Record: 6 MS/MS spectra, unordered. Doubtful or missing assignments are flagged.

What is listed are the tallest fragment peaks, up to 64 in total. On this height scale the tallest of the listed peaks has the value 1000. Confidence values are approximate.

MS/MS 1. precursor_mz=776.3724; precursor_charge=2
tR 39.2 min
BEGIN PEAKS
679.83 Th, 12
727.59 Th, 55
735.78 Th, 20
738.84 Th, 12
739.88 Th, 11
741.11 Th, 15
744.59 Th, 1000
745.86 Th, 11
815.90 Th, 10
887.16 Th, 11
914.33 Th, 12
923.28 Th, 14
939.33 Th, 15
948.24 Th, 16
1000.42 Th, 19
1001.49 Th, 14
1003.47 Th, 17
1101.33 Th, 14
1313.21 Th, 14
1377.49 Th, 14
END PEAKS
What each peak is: none made
Rank 1: unidentified

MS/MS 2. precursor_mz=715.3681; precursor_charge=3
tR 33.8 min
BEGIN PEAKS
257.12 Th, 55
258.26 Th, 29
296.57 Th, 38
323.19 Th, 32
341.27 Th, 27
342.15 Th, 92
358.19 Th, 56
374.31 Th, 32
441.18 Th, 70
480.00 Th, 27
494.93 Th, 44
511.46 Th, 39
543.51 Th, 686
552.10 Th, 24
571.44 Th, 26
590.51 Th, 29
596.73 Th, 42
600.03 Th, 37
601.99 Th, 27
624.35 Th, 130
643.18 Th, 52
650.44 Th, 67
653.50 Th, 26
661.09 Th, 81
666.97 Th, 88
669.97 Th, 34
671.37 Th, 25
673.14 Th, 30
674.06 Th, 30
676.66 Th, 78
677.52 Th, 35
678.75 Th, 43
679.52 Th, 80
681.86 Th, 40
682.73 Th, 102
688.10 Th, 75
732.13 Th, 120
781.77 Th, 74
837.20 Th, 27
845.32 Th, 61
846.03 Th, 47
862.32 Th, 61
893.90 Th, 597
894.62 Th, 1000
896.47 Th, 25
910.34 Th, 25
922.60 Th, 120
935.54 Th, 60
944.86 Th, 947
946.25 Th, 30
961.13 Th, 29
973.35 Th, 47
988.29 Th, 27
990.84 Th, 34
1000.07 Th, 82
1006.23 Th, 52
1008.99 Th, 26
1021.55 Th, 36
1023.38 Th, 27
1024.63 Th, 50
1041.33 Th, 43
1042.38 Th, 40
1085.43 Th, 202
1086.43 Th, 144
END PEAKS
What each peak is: 1085.43: y9; 543.51: y9++; 600.03: y10++; 650.44: y11++; 732.13: y12++; 893.90: y15++; 944.86: y16++; 257.12: b2; 358.19: b3; 624.35: y16-H2O+++ or y16-NH3+++; 666.97: b12-H2O++ or y17-H2O+++; 1086.43: y9 13C
Rank 1: (cam)-AQTPQVYTIPPPREQM(ox)SK - moderate

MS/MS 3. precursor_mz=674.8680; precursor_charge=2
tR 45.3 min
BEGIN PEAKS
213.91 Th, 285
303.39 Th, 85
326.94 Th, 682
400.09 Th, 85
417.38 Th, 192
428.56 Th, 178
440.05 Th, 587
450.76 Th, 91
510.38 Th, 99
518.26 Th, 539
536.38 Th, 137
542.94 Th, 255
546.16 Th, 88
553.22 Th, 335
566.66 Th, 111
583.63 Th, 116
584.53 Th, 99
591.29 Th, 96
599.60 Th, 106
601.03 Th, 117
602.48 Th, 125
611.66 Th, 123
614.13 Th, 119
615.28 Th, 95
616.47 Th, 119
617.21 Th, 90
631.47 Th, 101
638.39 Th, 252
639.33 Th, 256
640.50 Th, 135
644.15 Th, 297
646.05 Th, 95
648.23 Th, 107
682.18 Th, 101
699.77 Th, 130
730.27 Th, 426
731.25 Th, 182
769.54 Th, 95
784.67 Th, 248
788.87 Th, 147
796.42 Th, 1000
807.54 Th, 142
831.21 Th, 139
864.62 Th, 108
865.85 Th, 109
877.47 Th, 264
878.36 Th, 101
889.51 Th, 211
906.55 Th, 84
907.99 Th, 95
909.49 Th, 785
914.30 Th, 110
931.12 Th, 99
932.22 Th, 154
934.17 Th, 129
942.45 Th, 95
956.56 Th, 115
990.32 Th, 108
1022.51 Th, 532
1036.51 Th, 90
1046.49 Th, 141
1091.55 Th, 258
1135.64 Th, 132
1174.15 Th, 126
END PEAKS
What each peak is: 518.26: y4; 796.42: y6; 909.49: y7; 1022.51: y8; 1135.64: y9; 213.91: b2; 326.94: b3; 440.05: b4; 553.22: b5; 831.21: b7; 932.22: b8; 1046.49: b9; 400.09: y3-NH3
Rank 1: (cam)-VGILLDYTNQR - moderate

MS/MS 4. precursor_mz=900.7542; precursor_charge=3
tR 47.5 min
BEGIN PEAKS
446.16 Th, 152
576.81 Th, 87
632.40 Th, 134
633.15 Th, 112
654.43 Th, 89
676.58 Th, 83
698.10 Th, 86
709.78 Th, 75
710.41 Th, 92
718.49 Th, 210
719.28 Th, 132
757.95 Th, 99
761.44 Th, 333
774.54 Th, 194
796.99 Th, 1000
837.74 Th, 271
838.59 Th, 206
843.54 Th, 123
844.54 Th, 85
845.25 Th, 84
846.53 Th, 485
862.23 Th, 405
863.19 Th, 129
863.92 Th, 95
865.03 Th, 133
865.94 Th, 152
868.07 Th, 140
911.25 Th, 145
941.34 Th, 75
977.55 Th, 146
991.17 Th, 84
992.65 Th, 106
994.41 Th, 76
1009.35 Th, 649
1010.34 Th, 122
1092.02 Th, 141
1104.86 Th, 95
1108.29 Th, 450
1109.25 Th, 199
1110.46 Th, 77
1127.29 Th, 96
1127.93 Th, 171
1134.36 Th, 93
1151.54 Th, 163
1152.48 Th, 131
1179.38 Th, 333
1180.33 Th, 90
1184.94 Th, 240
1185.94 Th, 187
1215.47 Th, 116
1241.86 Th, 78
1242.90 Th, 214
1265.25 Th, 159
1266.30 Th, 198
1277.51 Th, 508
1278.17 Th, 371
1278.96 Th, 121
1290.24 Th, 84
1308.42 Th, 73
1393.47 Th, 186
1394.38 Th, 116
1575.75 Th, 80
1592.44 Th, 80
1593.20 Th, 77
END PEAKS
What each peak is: 446.16: y4; 632.40: y6; 862.23: y8; 1009.35: y9; 1108.29: y10; 1179.38: y11; 654.43: y12++; 718.49: y13++; 1215.47: y21++; 843.54: y22+++; 576.81: b9++; 633.15: b10++; 1393.47: b11; 761.44: b12++; 796.99: b13++; 846.53: b14++; 977.55: b16++; 1127.93: b19++; 1184.94: b20++; 1241.86: b21++; 1277.51: b22++; 845.25: y8-NH3; 1134.36: b9-H2O; 863.19: y8 13C; 1010.34: y9 13C; 1109.25: y10 13C; 1180.33: y11 13C; 1394.38: b11 13C
Rank 1: (cam)-DVKQFYDQALQQAVM(ox)DDDANNAK - very weak; or D(cam)VKQFYDQALQQAVM(ox)DDDANNAK - very weak; or DVK(cam)QFYDQALQQAVM(ox)DDDANNAK - very weak
Positional isomers that this scan does not fully resolve.

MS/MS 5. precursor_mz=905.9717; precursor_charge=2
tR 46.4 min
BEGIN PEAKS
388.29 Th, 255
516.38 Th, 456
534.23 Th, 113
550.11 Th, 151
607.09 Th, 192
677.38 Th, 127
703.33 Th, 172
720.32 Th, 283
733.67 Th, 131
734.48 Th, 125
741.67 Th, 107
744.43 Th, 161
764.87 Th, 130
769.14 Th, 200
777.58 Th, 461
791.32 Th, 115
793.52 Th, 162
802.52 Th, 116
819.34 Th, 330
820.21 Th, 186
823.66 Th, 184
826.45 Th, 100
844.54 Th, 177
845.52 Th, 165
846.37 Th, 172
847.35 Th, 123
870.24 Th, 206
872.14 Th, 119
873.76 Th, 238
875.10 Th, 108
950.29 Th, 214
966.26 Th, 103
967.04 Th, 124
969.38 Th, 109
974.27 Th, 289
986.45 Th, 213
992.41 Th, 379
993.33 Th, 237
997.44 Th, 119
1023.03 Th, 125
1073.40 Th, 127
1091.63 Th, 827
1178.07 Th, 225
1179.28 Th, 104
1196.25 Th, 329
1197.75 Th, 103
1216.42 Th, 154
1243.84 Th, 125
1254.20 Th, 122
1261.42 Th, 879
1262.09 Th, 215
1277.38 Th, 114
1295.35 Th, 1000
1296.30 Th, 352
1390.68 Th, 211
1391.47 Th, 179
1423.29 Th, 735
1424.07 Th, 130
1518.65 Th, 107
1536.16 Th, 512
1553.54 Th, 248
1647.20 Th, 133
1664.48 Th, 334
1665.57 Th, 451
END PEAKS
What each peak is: 388.29: y3; 516.38: y4; 744.43: y6; 992.41: y8; 1091.63: y9; 1261.42: y11; 1390.68: y12; 1553.54: y13; 777.58: y13++; 550.11: b4; 607.09: b5; 720.32: b6; 819.34: b7; 966.26: b8; 1196.25: b10; 1295.35: b11; 1073.40: y9-H2O; 1277.38: b11-H2O; 1518.65: b13-H2O; 820.21: b7 13C; 993.33: y8 13C; 1296.30: b11 13C
Rank 1: (cam)-SLYEGLVM(ox)TEVQIQK - moderate

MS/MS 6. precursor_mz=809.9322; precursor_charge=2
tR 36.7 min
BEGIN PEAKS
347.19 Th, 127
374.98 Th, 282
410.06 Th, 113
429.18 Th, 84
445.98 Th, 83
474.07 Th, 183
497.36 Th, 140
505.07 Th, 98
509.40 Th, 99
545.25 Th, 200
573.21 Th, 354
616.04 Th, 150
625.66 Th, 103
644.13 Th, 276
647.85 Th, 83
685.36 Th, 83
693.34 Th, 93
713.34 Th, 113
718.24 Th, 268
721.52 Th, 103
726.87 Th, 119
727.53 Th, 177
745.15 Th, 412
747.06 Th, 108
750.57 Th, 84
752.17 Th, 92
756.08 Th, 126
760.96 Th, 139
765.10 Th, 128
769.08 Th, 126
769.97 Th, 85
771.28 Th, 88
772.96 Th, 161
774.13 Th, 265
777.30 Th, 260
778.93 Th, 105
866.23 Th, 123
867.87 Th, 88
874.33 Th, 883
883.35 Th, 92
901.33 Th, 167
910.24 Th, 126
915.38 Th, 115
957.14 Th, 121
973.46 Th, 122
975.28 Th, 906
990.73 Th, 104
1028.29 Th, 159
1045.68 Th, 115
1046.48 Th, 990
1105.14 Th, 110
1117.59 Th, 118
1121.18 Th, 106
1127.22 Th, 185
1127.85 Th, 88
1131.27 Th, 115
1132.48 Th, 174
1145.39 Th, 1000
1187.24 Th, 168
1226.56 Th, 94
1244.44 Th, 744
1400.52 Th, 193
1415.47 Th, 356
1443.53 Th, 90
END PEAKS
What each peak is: 718.24: y6; 874.33: y8; 975.28: y9; 1046.48: y10; 1145.39: y11; 1244.44: y12; 1400.52: y14; 374.98: b4; 474.07: b5; 573.21: b6; 644.13: b7; 745.15: b8; 901.33: b10; 1415.47: b14; 883.35: b10-H2O; 445.98: a5; 545.25: a6; 616.04: a7
Rank 1: AM(ox)GVVVATGVNTE(cam)IGK - weak

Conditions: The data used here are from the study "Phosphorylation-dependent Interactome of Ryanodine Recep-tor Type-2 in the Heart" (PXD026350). Source species: Mus musculus. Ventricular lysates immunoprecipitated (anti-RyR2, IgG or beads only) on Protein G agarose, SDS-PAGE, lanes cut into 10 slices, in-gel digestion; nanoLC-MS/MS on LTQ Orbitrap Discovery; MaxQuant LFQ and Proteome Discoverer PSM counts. Experimental condition: material: heart ventricle lysate. Protease: trypsin. The peptide ions were fragmented by CID; the mass spectrometer was LTQ Orbitrap Discovery. Fragment masses are of low resolution, good to about 0.5 m/z.